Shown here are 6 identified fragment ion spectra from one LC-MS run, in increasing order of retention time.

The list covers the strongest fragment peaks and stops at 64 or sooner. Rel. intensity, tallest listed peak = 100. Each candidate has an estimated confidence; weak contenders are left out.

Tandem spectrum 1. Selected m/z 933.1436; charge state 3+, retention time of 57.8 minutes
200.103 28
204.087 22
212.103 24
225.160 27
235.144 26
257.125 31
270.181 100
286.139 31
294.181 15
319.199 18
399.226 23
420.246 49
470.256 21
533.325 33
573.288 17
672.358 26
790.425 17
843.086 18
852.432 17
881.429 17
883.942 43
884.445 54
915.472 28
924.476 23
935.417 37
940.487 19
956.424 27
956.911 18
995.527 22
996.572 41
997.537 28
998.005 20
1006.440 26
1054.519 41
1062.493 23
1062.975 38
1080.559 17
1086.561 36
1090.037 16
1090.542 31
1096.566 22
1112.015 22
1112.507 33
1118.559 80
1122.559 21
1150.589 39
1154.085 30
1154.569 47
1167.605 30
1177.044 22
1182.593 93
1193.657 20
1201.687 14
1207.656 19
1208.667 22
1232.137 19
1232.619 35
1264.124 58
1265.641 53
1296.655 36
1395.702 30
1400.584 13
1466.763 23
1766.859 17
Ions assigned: 319.199 y3, 420.246 y4, 533.325 y5, 1080.559 y10, 1208.667 y11, 1766.859 y17, 883.942 y17++, 940.487 y18++, 1054.519 y20++, 1090.037 y21++, 1118.559 y22++, 1154.085 y23++, 1182.593 y24++, 1264.124 y25++, 843.086 y25+++, 270.181 b3, 1201.687 y12-CH4SO, 1086.561 y22-CH4SO++, 1150.589 y24-CH4SO++, 200.103 AGA internal, 257.125 GAGA internal, 884.445 y17++ iso1, 1090.542 y21++ iso1
Ranked matches:
1. GIVYGAGANNLGQC(+57.02)GVGKTDAM(+15.99)IITATK at M+1 - 90%
Monoisotopic mass: 2795.3946 Da; From protein: Protein RCC2 homolog (100119107, A0A7M7QRQ6); Residues: 189-216

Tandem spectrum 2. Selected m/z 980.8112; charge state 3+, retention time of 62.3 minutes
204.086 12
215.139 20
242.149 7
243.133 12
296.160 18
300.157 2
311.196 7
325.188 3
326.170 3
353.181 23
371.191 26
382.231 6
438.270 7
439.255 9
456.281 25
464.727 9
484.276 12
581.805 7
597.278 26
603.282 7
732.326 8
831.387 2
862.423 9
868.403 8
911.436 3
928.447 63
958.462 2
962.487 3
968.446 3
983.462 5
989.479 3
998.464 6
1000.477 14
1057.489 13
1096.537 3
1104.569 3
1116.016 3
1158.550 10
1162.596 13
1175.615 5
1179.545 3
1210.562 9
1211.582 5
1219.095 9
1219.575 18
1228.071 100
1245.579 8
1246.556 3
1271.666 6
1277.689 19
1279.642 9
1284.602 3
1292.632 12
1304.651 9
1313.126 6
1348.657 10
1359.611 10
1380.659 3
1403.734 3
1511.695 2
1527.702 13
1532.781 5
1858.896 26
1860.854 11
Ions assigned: 603.282 y5, 732.326 y6, 831.387 y7, 928.447 y8, 464.727 y8++, 1057.489 y9, 1158.550 y10, 1245.579 y11, 1359.611 y12, 1858.896 y17, 998.464 y18++, 1179.545 y22++, 1228.071 y23++, 1284.602 y24++, 1313.126 y25++, 1348.657 y26++, 243.133 b2, 371.191 b4, 484.276 b5, 911.436 y8-NH3, 989.479 y18-H2O++, 1219.575 y23-NH3++, 296.160 b3-H2O, 353.181 b4-H2O, 215.139 a2, 456.281 a5, 242.149 LAG internal, 300.157 PTT internal, 325.188 GLPG internal, 326.170 EPV internal, 597.278 PGASFH internal
Ranked matches:
1. ELAGLPGASFHPTTSINSTEPVENGQER at M+2 - 99%
Monoisotopic mass: 2937.4104 Da

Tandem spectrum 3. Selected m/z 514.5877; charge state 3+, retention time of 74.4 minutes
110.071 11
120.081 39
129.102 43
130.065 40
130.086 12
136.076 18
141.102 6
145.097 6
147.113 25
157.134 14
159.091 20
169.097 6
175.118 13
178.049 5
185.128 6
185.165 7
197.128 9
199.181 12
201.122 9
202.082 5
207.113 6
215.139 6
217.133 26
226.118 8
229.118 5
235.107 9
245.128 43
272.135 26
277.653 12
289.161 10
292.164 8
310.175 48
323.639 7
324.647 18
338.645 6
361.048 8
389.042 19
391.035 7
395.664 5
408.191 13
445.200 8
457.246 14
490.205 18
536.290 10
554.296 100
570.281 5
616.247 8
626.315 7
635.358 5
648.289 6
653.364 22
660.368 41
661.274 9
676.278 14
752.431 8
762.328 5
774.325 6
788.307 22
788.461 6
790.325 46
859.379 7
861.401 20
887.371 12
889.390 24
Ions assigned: 147.113 y1, 310.175 y2, 457.246 y3, 554.296 y4, 277.653 y4++, 653.364 y5, 752.431 y6, 272.135 b2, 490.205 b3, 676.278 b4, 338.645 b4++, 790.325 b5, 395.664 b5++, 889.390 b6, 445.200 b6++, 129.102 y1-H2O, 130.086 y1-NH3, 292.164 y2-H2O, 536.290 y4-H2O, 648.289 a4, 762.328 a5, 861.401 a6, 197.128 VP internal, 217.133 PF-CO internal, 245.128 PF internal, 408.191 PFY internal, 120.081 imm. F, 136.076 imm. Y, 159.091 imm. W
Ranked matches:
1. RDW(+31.99)WNVVPFYK - 85%
2. other - 15%
Monoisotopic mass: 1540.7463 Da; Precursor error: -3.3 ppm

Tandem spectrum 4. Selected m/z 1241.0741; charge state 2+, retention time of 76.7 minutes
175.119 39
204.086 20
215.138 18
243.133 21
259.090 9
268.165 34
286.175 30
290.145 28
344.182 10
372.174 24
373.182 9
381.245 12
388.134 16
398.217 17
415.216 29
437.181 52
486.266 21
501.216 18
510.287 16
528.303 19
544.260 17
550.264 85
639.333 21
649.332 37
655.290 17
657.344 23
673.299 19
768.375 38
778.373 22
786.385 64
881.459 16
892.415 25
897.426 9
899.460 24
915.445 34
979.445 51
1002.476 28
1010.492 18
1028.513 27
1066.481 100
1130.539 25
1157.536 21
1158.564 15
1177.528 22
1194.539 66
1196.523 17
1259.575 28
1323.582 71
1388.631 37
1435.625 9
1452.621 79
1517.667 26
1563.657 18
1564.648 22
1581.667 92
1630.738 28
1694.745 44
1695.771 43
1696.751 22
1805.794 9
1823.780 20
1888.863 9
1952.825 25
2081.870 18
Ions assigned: 175.119 y1, 290.145 y2, 437.181 y3, 550.264 y4, 649.332 y5, 778.373 y6, 892.415 y7, 979.445 y8, 1066.481 y9, 1194.539 y10, 1323.582 y11, 1452.621 y12, 1581.667 y13, 1694.745 y14, 1823.780 y15, 1952.825 y16, 2081.870 y17, 286.175 b3, 528.303 b5, 657.344 b6, 786.385 b7, 899.460 b8, 1028.513 b9, 373.182 y3-CH4SO, 486.266 y4-CH4SO, 915.445 y8-CH4SO, 1002.476 y9-CH4SO, 1130.539 y10-CH4SO, 1259.575 y11-CH4SO, 1388.631 y12-CH4SO, 1517.667 y13-CH4SO, 1563.657 y13-H2O, 1564.648 y13-NH3, 1805.794 y15-H2O, 268.165 b3-H2O, 381.245 b4-H2O, 510.287 b5-H2O, 639.333 b6-H2O, 768.375 b7-H2O, 881.459 b8-H2O, 1010.492 b9-H2O, 215.138 TL internal, 243.133 LE internal, 259.090 EE internal, 344.182 TLE internal, 372.174 LEE internal, 388.134 EEE internal, 415.216 ATLE internal, 501.216 LEEE internal
Ranked matches:
1. IATLEEELEEEQSSNEVLM(+15.99)DR at M+1 - 99%
Monoisotopic mass: 2479.1272 Da

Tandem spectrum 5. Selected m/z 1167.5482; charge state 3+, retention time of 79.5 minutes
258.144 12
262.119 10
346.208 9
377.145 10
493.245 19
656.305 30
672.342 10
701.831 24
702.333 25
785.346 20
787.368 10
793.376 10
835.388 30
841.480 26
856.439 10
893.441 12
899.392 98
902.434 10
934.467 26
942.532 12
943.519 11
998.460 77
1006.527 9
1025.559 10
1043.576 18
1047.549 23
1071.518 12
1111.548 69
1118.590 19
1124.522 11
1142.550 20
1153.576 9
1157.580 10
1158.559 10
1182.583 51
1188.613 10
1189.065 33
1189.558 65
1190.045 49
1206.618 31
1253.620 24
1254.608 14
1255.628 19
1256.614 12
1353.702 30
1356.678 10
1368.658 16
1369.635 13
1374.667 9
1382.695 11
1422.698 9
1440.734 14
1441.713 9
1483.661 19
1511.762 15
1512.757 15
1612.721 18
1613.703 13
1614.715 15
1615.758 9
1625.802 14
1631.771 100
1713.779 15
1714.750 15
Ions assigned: 346.208 y3, 493.245 y4, 656.305 y5, 785.346 y6, 899.392 y7, 998.460 y8, 1111.548 y9, 1182.583 y10, 1253.620 y11, 1368.658 y12, 1483.661 y13, 1612.721 y14, 1713.779 y15, 258.144 b3, 841.480 b9, 942.532 b10, 1043.576 b11, 1206.618 b12, 1353.702 b13, 1440.734 b14, 1511.762 b15, 1625.802 b16, 893.441 b17++, 835.388 y7-CH4SO, 934.467 y8-CH4SO, 1047.549 y9-CH4SO, 1118.590 y10-CH4SO, 1025.559 b11-H2O, 1188.613 b12-H2O, 1512.757 b15 iso1
Ranked matches:
1. SLGLGDKGITTYFSANC(+57.02)TEDDAALVNEYM(+15.99)QAK at M+2 - 98%
Monoisotopic mass: 3497.5967 Da; From protein: Dipeptidyl peptidase 3 (100117644, A0A7M7H393); Residues: 216-247

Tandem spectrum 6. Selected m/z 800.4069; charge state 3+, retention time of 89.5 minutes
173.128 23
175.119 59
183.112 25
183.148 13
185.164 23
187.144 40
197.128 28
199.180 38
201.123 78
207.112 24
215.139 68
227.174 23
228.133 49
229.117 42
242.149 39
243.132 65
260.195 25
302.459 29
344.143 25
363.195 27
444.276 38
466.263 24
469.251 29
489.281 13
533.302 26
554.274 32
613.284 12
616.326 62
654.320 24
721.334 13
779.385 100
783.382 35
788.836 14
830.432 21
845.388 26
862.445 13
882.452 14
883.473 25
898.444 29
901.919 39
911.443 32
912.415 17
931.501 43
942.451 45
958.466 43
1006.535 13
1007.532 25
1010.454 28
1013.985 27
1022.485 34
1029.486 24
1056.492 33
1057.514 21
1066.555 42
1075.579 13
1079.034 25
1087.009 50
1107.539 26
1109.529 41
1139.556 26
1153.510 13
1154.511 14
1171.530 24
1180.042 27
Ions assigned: 260.195 y2, 654.320 y5, 1107.539 y9, 554.274 y9++, 788.836 y13++, 845.388 y14++, 901.919 y15++, 958.466 y16++, 1022.485 y17++, 1079.034 y18++, 243.132 b2, 1013.985 y17-NH3++, 466.263 b4-H2O, 215.139 a2
Ranked matches:
1. ELIQLLLNDMSPQEVC(+57.02)AYIK + a sodium ion in place of a proton (+21.982 Da) (site open) - 90%
From protein: Uncharacterized protein (100119722, A0A7M7G8H0); Residues: 584-603

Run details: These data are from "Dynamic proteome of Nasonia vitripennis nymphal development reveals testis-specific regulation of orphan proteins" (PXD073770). Material from Nasonia vitripennis was analysed. Digestion: trypsin. The mass spectrometer was Q Exactive HF.